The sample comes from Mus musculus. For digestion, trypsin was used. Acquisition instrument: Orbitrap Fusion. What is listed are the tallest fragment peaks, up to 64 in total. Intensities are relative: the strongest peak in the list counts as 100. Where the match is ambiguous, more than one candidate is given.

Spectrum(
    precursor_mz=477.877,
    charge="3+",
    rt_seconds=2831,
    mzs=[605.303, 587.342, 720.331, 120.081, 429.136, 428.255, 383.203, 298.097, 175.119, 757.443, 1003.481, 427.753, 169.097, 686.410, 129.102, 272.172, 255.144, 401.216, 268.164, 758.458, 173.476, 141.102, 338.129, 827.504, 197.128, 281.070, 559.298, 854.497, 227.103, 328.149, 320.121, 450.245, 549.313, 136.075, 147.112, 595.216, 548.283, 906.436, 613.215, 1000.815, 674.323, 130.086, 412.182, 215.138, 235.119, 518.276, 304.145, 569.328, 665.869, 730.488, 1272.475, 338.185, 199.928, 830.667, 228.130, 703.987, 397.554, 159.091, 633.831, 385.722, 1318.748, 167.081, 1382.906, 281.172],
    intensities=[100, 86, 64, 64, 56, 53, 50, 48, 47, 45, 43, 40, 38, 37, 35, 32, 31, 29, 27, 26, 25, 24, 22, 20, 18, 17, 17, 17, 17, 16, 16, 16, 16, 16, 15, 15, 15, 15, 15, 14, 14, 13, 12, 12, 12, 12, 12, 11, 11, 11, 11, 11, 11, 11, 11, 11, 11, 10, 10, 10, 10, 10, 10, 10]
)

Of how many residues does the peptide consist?
12 residues long.

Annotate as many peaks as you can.
120.081 = immonium F, 175.119 = y1, 255.144 = y2-NH3, 272.172 = y2, 320.121 = int. DGF, 383.203 = y3-H2O, 401.216 = y3, 429.136 = b3, 548.283 = y4, 595.216 = b5-H2O, 605.303 = y5, 613.215 = b5, 720.331 = y6, 906.436 = y8, 1003.481 = y9

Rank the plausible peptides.
MC[Carbamidomethyl]HPSVDGFT[Formyl]PR
Certainty: 90%

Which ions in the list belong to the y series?
y1, y2, y3, y4, y5, y6, y8 and y9.

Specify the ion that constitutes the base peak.
At m/z 605.303 the ion is y5, which denotes the last 5 residues (GFTPR), charge 1+.